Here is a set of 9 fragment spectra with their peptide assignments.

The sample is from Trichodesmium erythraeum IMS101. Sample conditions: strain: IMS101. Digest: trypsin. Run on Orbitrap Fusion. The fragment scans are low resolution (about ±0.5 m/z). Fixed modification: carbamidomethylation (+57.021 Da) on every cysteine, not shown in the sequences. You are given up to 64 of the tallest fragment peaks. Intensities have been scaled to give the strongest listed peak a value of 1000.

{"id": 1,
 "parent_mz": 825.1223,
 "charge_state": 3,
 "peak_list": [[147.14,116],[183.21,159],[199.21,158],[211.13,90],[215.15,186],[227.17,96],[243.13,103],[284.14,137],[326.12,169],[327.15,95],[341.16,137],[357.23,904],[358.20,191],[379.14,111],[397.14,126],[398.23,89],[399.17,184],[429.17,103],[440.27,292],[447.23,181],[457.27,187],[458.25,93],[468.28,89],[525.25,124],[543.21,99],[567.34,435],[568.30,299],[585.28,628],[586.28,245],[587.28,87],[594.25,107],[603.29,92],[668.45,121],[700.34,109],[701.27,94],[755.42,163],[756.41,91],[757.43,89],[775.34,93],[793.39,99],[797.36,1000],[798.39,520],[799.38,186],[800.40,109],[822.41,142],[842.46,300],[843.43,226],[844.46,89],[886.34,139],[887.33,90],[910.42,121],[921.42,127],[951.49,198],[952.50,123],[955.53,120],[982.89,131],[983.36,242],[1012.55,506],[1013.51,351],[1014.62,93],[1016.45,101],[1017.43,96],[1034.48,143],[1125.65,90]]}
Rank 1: ELTAQSYQLLNSLGLSSTPIPLK, probability 0.99
Mods: none
Theoretical neutral mass: 2472.3476 Da
Share of listed intensity explained: 40%
Protein: Uncharacterized protein (Tery_3109, Q10ZT2)
Peak identities: y_1 (147.14); y_3 (357.23); y_5 (567.34); y_5^2+ (284.14); y_6 (668.45); y_7 (755.42); y_8 (842.46); y_9 (955.53); y_10 (1012.55); y_11 (1125.65); b_2 (243.13); b_5 (543.21); b_7 (793.39); b_8 (921.42); b_9 (1034.48); b_3-18 (326.12); b_5-18 (525.25); b_7-18 (775.34); b_9-18 (1016.45); a_2 (215.15); b_4-18 or b_7^2+ (397.14); y_3 isotope (358.20); y_7 isotope (756.41); y_10 isotope (1013.51)

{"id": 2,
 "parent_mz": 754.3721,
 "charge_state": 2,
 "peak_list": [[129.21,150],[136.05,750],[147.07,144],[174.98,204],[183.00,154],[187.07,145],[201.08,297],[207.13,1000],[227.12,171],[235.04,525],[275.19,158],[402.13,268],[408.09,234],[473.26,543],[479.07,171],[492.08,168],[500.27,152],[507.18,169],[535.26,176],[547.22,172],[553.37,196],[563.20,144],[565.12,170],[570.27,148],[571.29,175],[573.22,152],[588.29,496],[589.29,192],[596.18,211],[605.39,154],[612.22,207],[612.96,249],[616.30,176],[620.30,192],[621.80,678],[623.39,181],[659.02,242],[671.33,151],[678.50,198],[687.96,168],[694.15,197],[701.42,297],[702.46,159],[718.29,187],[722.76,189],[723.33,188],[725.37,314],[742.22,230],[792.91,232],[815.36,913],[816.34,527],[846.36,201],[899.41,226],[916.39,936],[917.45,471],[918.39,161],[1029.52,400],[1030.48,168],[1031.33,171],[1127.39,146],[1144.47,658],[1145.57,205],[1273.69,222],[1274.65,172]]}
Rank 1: AYEDLTNLDAQVR, probability 0.99
Mods: none
Theoretical neutral mass: 1506.7314 Da
Share of listed intensity explained: 56%
Protein: Peptidase U62, modulator of DNA gyrase (Tery_1106, Q116V3)
Peak identities: y_1 (174.98); y_3 (402.13); y_4 (473.26); y_5 (588.29); y_6 (701.42); y_7 (815.36); y_7^2+ (408.09); y_8 (916.39); y_9 (1029.52); y_10 (1144.47); y_11 (1273.69); b_2 (235.04); b_4 (479.07); y_5-18 (570.27); y_8-17 (899.41); a_2 (207.13); imm Y (136.05); y_5 isotope (589.29); y_6 isotope (702.46); y_7 isotope (816.34); y_8 isotope (917.45); y_9 isotope (1030.48); y_10 isotope (1145.57); y_11 isotope (1274.65)

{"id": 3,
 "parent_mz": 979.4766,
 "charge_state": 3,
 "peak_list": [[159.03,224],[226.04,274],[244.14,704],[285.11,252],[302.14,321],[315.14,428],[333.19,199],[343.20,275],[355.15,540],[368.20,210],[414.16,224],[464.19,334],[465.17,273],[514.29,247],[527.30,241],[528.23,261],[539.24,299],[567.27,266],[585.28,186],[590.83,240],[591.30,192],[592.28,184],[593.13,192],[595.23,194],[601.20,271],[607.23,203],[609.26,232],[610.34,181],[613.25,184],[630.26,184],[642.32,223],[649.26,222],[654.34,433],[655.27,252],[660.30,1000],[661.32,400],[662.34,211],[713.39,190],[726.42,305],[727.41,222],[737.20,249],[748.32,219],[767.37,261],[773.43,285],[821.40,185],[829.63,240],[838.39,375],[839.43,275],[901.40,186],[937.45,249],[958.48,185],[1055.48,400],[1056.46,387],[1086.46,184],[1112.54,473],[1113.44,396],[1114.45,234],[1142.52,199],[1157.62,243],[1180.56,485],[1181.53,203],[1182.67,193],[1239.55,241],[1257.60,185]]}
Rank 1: WDYAAGM(+15.99)FNEAVTVNAPEQLADIAVPK, probability 0.90
Mods: oxidation on M7
Theoretical neutral mass: 2935.4062 Da
Share of listed intensity explained: 23%
Protein: NAD(P)H-quinone oxidoreductase subunit H (ndhH, Q10VG2)
Peak identities: y_2 (244.14); y_3 (343.20); y_4 (414.16); y_5 (527.30); y_6 (642.32); y_7 (713.39); y_11 (1180.56); y_11^2+ (590.83); b_2 (302.14); b_5 (607.23); b_8 (958.48); b_20^2+ (1112.54); imm W (159.03); y_11 isotope (1181.53)

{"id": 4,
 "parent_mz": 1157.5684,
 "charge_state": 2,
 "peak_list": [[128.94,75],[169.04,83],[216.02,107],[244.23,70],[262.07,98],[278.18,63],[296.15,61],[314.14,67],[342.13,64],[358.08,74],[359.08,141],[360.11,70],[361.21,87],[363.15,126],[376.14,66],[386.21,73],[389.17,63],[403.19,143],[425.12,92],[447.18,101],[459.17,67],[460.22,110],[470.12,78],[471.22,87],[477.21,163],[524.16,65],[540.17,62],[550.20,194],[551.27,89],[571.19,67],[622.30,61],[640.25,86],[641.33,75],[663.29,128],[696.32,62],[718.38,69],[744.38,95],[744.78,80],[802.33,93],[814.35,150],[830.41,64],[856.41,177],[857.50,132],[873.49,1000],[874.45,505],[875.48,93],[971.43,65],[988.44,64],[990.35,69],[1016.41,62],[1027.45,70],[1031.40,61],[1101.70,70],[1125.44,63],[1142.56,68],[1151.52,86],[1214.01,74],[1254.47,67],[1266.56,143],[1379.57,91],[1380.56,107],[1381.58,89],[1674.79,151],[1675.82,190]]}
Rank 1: TNFNYPVVNNYDPLLFNNR, probability 0.99
Mods: none
Theoretical neutral mass: 2313.1178 Da
Share of listed intensity explained: 52%
Protein: Chromosome segregation ATPase-like protein (Tery_1497, Q115P0)
Peak identities: y_3 (403.19); y_4 (550.20); y_5 (663.29); y_7 (873.49); y_8 (988.44); y_9 (1151.52); y_11 (1379.57); y_14 (1674.79); b_2 (216.02); b_3 (363.15); b_4 (477.21); b_5 (640.25); y_3-17 (386.21); y_7-17 (856.41); y_8-17 (971.43); b_4-18 (459.17); b_4-17 (460.22); b_5-18 (622.30); b_9-18 (1031.40); y_4 isotope (551.27); y_7 isotope (874.45); y_14 isotope (1675.82)

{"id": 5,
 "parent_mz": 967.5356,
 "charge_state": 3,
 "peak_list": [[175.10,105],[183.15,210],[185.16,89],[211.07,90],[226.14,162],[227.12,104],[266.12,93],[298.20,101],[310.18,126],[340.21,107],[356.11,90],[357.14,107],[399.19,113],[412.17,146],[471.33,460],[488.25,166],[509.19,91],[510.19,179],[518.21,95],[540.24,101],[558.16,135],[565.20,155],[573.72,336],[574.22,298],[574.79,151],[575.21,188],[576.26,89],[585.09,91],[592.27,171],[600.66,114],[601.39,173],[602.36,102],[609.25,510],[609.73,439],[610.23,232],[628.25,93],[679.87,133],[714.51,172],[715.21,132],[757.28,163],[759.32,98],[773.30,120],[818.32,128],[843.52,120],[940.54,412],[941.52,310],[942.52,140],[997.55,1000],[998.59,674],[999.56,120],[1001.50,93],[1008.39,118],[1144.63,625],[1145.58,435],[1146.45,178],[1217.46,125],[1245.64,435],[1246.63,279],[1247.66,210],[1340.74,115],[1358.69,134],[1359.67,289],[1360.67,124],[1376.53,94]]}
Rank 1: VIPLSNYSQNNQALLTFGPELISLLR, probability 0.99
Mods: none
Theoretical neutral mass: 2899.5807 Da
Share of listed intensity explained: 45%
Protein: Glycosyl transferase, group 1 (Tery_1099, Q116W0)
Peak identities: y_1 (175.10); y_4 (488.25); y_5 (601.39); y_6 (714.51); y_7 (843.52); y_8 (940.54); y_9 (997.55); y_10 (1144.63); y_11 (1245.64); b_3 (310.18); b_5 (510.19); b_13^2+ (715.21); y_12-18 (1340.74); a_2 (185.16); y_12^2+ or b_12^2+ (679.87); y_12 or b_12 (1358.69); y_8 isotope (941.52); y_9 isotope (998.59); y_10 isotope (1145.58); y_11 isotope (1246.63)

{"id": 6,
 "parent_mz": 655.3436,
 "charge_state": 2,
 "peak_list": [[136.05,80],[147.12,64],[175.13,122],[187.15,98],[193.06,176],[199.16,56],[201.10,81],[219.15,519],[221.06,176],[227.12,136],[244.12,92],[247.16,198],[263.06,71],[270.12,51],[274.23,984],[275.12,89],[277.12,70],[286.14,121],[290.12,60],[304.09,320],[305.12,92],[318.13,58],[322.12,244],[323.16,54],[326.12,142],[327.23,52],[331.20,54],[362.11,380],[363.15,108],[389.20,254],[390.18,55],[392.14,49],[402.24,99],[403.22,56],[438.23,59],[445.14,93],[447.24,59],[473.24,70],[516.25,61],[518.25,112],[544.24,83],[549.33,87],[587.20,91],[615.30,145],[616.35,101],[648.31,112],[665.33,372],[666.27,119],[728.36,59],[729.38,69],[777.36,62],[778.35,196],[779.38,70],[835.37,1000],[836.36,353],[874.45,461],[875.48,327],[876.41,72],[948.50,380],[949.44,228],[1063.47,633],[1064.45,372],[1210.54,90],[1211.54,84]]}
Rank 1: VFDLGIFEDVR, probability 0.99
Mods: none
Theoretical neutral mass: 1308.6714 Da
Share of listed intensity explained: 60%
Protein: Surface antigen (D15) (Tery_4653, Q10VV1)
Peak identities: y_1 (175.13); y_2 (274.23); y_3 (389.20); y_4 (518.25); y_5 (665.33); y_6 (778.35); y_7 (835.37); y_8 (948.50); y_9 (1063.47); y_10 (1210.54); b_2 (247.16); b_3 (362.11); y_5-17 (648.31); a_2 (219.15); a_4 (447.24); b_3 isotope (363.15); y_3 isotope (390.18); y_5 isotope (666.27); y_6 isotope (779.38); y_7 isotope (836.36); y_8 isotope (949.44); y_9 isotope (1064.45); y_10 isotope (1211.54)

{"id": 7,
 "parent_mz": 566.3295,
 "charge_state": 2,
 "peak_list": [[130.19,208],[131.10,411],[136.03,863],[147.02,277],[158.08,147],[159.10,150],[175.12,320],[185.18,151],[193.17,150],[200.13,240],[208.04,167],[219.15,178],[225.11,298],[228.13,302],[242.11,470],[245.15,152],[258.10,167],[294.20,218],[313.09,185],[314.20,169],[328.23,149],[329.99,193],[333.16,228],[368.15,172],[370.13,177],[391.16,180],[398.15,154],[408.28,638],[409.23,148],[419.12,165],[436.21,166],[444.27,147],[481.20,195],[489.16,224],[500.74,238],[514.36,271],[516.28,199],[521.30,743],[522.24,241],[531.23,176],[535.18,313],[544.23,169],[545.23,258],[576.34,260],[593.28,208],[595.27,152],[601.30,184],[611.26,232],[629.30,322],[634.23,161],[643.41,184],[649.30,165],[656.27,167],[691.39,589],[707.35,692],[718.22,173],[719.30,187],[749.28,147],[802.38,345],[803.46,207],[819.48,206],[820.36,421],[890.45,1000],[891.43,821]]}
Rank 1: LQAQGIINFK, probability 0.99
Mods: none
Theoretical neutral mass: 1130.6448 Da
Share of listed intensity explained: 38%
Protein: histidine kinase (Tery_1669, Q114Y4)
Peak identities: y_1 (147.02); y_2 (294.20); y_3 (408.28); y_4 (521.30); y_5 (634.23); y_6 (691.39); y_7 (819.48); y_8 (890.45); b_2 (242.11); b_3 (313.09); b_6 (611.26); y_3-17 (391.16); b_2-17 (225.11); b_5-17 (481.20); b_6-18 (593.28); b_7-17 (707.35); y_3 isotope (409.23); y_4 isotope (522.24)

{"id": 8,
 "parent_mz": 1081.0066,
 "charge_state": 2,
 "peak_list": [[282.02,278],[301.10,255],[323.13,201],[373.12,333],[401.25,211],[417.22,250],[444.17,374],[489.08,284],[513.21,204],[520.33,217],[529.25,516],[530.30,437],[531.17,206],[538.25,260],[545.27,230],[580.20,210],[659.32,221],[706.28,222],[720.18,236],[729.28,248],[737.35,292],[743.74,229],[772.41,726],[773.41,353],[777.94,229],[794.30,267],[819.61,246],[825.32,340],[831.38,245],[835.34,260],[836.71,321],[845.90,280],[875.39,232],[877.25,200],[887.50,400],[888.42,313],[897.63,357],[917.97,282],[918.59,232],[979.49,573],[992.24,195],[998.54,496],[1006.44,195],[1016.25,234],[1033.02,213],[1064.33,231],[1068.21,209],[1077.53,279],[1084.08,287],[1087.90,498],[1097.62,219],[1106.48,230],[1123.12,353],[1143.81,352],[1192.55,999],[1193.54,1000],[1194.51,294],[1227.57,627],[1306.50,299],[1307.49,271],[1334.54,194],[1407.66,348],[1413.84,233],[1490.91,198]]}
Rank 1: FAM(+15.99)NGAM(+15.99)TIGTFDGANIEIR, probability 0.90
Mods: oxidation on M3 and oxidation on M7
Theoretical neutral mass: 2159.9980 Da
Share of listed intensity explained: 18%
Protein: Alpha-1,4 glucan phosphorylase (Tery_3694, Q10YB9)
Peak identities: y_3 (417.22); y_7 (772.41); y_8 (887.50); y_11 (1192.55); y_4-17 (513.21); b_5-17 (520.33); b_7-18 (737.35); a_6 (580.20); y_7 isotope (773.41)

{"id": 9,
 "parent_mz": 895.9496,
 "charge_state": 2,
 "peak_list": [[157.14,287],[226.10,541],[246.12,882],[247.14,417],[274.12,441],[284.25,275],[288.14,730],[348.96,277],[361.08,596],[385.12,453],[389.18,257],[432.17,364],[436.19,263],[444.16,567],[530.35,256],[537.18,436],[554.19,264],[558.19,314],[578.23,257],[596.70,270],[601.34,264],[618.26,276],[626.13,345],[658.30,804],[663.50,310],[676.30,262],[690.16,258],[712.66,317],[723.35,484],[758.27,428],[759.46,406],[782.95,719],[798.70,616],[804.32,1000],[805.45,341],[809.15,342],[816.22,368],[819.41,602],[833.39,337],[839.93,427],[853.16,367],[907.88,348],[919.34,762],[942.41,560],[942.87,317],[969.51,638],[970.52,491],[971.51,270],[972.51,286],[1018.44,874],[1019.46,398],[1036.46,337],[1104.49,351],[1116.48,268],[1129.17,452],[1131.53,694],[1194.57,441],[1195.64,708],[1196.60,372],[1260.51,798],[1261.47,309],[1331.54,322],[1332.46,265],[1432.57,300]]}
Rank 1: (-17.03)-QTPGTEPQPLTPSADLR, probability 0.90
Mods: cyclisation to pyroglutamate on the N-terminus
Theoretical neutral mass: 1789.8846 Da
Share of listed intensity explained: 23%
Protein: Peptidase S9, prolyl oligopeptidase active site region (Tery_1371, Q115Z2)
Peak identities: y_2 (288.14); y_6 (658.30); y_9 (969.51); y_11 (1194.57); b_9 (919.34); y_1-18 (157.14); b_4-18 (348.96); b_7-18 (676.30); b_8-18 (804.32); b_11-17 (1116.48); b_8-18 isotope (805.45); y_9 isotope (970.52)